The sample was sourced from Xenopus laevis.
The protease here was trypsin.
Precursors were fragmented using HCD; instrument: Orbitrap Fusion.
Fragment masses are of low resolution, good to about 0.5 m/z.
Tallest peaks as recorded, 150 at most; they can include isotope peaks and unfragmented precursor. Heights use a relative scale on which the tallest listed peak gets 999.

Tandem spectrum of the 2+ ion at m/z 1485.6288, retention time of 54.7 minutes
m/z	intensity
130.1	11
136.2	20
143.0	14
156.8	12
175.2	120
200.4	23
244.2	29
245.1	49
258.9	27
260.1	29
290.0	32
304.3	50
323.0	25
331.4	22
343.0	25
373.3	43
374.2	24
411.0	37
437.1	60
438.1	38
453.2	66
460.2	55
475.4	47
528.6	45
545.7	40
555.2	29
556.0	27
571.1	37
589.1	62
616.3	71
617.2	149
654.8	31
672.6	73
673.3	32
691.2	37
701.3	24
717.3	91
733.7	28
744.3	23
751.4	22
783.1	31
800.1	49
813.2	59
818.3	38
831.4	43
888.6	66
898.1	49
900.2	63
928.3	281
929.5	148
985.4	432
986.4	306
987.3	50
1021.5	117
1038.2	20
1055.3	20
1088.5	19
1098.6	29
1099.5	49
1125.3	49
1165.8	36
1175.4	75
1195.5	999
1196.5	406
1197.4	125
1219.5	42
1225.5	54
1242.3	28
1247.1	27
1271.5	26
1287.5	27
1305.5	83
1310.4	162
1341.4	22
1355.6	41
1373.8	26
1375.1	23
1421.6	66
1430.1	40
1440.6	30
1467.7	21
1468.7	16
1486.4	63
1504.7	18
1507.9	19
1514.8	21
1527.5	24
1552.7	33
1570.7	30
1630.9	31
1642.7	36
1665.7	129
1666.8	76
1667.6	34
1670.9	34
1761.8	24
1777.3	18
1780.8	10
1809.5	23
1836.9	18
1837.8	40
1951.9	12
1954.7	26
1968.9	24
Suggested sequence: TDSGVETQNSDGNPEEDPLGPNTYYDR
Conf.: 99%
Competing matches: n/a
Monoisotopic mass: 2969.2435 Da | Precursor mass error: -0.2 ppm | Matched intensity: 59% | Bonds covered: 16 of 26 | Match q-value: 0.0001 | Precursor neutral mass: 2969.243 Da | Residues the ladder does not order: T1-S3, G4-V5, T7-Q8, N9-N13, P14-E16
Annotation: imm(Y) (136.2); y1+ (175.2); y2+ (290.0); b3+ (304.3); b4-H2O+ (343.0); y3+ (453.2); b5+ (460.2); b6-H2O+ (571.1); b6+ (589.1); y4+ (616.3); y5+ (717.3); b8+ (818.3); y6+ (831.4); y7+ (928.3); y7+ iso1 (929.5); y8+ (985.4); y8+ iso1 (986.4); y9+ (1098.6); y10+ (1195.5); y10+ iso1 (1196.5); b13-H2O+ (1287.5); b13+ (1305.5); y11+ (1310.4); y12-H2O+ (1421.6); b16-H2O+ (1642.7); y14+ (1665.7); y14+ iso1 (1666.8); y15-H2O+ (1761.8); b19-NH3+ (1968.9)